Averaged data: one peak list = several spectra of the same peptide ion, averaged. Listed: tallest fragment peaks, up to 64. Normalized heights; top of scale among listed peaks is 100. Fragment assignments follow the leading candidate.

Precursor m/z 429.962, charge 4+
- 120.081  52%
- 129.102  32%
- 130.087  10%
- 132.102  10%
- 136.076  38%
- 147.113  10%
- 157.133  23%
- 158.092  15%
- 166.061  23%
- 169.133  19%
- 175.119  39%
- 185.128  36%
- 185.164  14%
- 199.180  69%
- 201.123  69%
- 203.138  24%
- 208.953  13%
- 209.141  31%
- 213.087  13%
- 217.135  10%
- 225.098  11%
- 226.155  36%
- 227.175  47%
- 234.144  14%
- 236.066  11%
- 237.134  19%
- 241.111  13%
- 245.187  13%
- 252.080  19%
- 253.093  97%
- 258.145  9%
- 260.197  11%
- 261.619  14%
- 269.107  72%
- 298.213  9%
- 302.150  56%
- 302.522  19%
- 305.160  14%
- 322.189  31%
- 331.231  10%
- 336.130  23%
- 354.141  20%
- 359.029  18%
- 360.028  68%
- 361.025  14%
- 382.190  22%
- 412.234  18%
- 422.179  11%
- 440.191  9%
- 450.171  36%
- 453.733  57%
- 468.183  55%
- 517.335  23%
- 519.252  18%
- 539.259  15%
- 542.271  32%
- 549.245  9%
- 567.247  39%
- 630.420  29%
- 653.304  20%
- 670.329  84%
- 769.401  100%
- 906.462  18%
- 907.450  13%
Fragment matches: 175.119 is y1, 322.189 is y2, 542.271 is y4, 670.329 is y5, 769.401 is y6, 906.462 is y7, 453.733 is y7++, 519.252 is y8++, 253.093 is b2, 354.141 is b3, 468.183 is b4, 567.247 is b5, 158.092 is y1-NH3, 305.160 is y2-NH3, 653.304 is y5-NH3, 336.130 is b3-H2O, 450.171 is b4-H2O, 549.245 is b5-H2O, 225.098 is a2, 440.191 is a4, 539.259 is a5, 209.141 is int(HV-CO), 237.134 is int(HV), 241.111 is int(MH-CO), 269.107 is int(MH), 382.190 is int(LMH), 120.081 is immonium F, 136.076 is immonium Y
Candidates: {"DHTNVLMHVQGYFR": "99%"}
Modifications: none | Elemental formula: C76H113N23O21S | Calculated monoisotopic mass: 1715.8202 Da | Bonds covered: 11 of 13

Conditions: Sampled organism(s): Escherichia coli. Spectra were acquired by HCD fragmentation.